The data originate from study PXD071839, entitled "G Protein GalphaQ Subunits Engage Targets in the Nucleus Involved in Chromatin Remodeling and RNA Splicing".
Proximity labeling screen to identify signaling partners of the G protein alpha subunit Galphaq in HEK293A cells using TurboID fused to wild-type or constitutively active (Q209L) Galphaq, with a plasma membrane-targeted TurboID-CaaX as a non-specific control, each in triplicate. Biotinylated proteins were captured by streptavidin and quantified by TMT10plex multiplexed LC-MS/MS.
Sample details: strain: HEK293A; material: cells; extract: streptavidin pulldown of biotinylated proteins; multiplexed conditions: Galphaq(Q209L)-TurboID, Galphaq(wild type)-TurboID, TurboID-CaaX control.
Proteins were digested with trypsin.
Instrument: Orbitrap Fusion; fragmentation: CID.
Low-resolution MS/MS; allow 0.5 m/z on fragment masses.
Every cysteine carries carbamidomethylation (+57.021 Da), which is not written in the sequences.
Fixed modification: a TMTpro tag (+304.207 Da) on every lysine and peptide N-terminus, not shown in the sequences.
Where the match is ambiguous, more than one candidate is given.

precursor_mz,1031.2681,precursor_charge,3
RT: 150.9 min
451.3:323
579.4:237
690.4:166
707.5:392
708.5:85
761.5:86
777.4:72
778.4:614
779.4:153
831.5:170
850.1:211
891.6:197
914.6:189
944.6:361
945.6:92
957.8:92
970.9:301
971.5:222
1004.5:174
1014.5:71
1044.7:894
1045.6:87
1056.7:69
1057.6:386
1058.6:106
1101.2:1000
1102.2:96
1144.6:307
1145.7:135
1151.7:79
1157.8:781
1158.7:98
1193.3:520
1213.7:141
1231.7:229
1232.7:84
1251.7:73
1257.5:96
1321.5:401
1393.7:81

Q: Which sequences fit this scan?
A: ADLNIILSSPEQLELFLLAQQK
Match confidence: 99%

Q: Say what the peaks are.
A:
  451.3 y_1
  579.4 y_2
  690.4 y_3-NH3 or a_4
  707.5 y_3
  708.5 y_3+i
  761.5 y_4-NH3
  778.4 y_4
  779.4 y_4+i
  831.5 b_5
  850.1 b_13(2+)
  891.6 y_5
  914.6 b_14(2+)
  944.6 b_6
  945.6 b_6+i
  970.9 b_15(2+)
  1004.5 y_6
  1044.7 b_16(2+)
  1057.6 b_7
  1058.6 b_7+i
  1101.2 b_17(2+)
  1144.6 b_8
  1145.7 b_8+i
  1151.7 y_7
  1157.8 b_18(2+)
  1193.3 b_19(2+)
  1213.7 b_9-H2O
  1231.7 b_9
  1232.7 b_9+i
  1257.5 b_20(2+)
  1321.5 b_21(2+)
  1393.7 y_9

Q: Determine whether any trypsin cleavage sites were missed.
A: None were missed.